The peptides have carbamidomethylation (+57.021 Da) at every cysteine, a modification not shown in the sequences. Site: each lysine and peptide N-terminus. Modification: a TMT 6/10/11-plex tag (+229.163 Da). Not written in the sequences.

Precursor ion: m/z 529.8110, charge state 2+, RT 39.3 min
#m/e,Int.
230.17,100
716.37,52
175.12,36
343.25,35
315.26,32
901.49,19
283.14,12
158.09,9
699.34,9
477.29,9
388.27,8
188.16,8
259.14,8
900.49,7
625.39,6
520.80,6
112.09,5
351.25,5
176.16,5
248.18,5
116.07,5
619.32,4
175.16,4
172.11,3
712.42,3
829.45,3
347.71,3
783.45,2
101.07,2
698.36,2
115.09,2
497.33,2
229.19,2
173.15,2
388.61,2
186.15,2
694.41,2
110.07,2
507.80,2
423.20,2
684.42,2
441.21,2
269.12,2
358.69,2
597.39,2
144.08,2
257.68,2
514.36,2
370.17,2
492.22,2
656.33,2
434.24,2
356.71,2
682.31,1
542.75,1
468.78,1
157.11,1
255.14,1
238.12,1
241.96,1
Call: LPGQSATR (99%)
Formula: C42[13C]4H80N13[15N]O14; Precursor error: -0.8 ppm; Share of listed intensity explained: 74%; Bond coverage: 7 of 7; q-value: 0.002; Source protein: Serine--tRNA ligase, mitochondrial (Sars2, Q9JJL8); Residues: 511-518; Species: Mus musculus
Interpreted peaks:
m/z 101.07: Imm-Q
m/z 112.09: Imm-R-NH3
m/z 157.11: y1-H2O
m/z 158.09: y1-NH3
m/z 175.12: y1
m/z 230.17: whole tag
m/z 259.14: y2-NH3
m/z 283.14: internal PGQ
m/z 315.26: a1
m/z 343.25: b1
m/z 358.69: y7²⁺
m/z 370.17: internal PGQS
m/z 434.24: y4
m/z 441.21: internal PGQSA
m/z 497.33: b3
m/z 520.80: precursor-H2O²⁺
m/z 597.39: a4
m/z 619.32: y6
m/z 625.39: b4
m/z 684.42: a5
m/z 694.41: b5-H2O
m/z 698.36: y7-H2O
m/z 699.34: y7-NH3
m/z 712.42: b5
m/z 716.37: y7
m/z 783.45: b6

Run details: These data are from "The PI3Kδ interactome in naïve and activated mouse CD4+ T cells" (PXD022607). Origin (species): Mus musculus. Conditions of this sample: material: CD4+ T cell blasts; extract: streptavidin affinity purification; mixed: p110δ-AviTag vs control pull-down, unstimulated vs TCR-stimulated. The protein sample was treated with trypsin for digestion. Which instrument and fragmentation? Q Exactive Plus and HCD.